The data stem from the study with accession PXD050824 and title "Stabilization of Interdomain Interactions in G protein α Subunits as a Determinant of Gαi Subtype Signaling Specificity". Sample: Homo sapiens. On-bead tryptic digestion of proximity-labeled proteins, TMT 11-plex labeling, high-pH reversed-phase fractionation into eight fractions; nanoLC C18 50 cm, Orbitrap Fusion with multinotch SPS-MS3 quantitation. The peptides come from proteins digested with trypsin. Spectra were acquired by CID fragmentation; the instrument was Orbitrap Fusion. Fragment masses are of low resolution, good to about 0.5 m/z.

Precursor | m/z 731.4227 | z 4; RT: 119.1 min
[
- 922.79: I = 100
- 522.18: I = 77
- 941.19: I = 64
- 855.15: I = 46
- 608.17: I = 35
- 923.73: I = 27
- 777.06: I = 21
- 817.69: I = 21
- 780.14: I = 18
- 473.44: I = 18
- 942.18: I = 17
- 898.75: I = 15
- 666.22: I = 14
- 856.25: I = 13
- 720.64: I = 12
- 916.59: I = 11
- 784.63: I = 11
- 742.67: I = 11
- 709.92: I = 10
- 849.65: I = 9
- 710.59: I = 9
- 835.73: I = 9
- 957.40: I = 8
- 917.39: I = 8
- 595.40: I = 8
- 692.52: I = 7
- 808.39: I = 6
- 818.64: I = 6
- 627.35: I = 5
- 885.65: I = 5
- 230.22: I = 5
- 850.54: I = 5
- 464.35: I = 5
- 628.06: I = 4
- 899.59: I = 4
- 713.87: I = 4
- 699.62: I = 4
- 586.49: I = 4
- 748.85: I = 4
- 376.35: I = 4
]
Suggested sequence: (+229.16)-FSMPGFK(+229.16)GEGPDGDVK(+229.16)LPK(+229.16) (high)
Explained intensity: 58%; Bond coverage: 12 of 18; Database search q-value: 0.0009; Protein match: Neuroblast differentiation-associated protein AHNAK (AHNAK, Q09666); Position in protein: 2646-2664; Observed mass: 2921.662 Da; Residues whose order the peaks leave open: G5-K7, G8-E9, P11-D12, G13-D14, V15-K16
Explained peaks: 376.35 [y1], 464.35 [b2], 473.44 [y2], 522.18 [y5^2+], 586.49 [y3], 595.40 [b3], 608.17 [y7^2+], 627.35 [b7^2+], 692.52 [b4], 713.87 [y9^2+], 720.64 [b9^2+], 742.67 [y10^2+], 748.85 [b10^2+], 777.06 [y16^3+], 780.14 [b16^3+], 817.69 [b17^3+], 835.73 [y12^2+], 849.65 [y18^3+], 855.15 [b12^2+], 941.19 [b14^2+]